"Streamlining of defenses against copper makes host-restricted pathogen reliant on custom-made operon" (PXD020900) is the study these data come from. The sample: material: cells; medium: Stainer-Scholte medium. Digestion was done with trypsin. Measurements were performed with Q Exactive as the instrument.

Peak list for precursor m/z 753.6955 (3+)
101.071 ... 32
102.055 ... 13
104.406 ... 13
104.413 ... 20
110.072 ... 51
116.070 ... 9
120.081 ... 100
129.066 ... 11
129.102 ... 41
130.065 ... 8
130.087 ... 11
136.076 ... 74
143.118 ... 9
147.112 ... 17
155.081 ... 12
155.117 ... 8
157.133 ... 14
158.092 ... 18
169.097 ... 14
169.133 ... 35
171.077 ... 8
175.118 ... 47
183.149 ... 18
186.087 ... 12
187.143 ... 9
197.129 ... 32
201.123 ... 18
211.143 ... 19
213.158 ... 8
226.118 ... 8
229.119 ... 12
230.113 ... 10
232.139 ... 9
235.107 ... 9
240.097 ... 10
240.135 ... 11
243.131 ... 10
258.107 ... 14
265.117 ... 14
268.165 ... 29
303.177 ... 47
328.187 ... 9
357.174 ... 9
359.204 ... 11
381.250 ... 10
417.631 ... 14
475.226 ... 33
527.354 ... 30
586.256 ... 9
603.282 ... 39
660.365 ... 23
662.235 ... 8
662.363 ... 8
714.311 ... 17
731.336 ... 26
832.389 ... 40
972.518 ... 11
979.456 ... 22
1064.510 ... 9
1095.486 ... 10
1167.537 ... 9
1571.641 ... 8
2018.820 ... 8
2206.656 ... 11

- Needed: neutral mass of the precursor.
  Neutral mass = 3 × (m/z − 1.00728) = 2258.065 Da.

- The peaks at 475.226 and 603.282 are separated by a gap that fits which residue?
  It works out to 128.056, which fits glutamine (Q) (residue mass 128.059).

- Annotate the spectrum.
  * 175.118 = y1 +R
* 232.139 = y2 +G
* 303.177 = y3 +A
* 475.226 = y5 +GD
* 603.282 = y6 +Q
* 731.336 = y7 +Q
* 832.389 = y8 +T
* 979.456 = y9 +F
* 211.143 = b2 +IP
* 381.250 = b4 +VA
* 158.092 = y1-NH3
* 586.256 = y6-NH3
* 714.311 = y7-NH3
* 183.149 = a2
* 129.066 = internal AG
* 169.133 = internal PV-CO
* 186.087 = internal QG
* 197.129 = internal PV
* 230.113 = internal TQ
* 235.107 = internal YA
* 268.165 = internal PVA
* 101.071 = imm Q
* 102.055 = imm E
* 110.072 = imm H
* 120.081 = imm F
* 136.076 = imm Y

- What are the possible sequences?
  {"IPVAVAHGEGYADFTQQGDAGR": 0.99}

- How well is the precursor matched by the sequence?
  The expected m/z is 753.6978, making the error -3.1 ppm.

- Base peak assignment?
  Identity of m/z 120.081: imm F - the immonium ion of phenylalanine.

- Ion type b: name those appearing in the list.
  b2 and b4.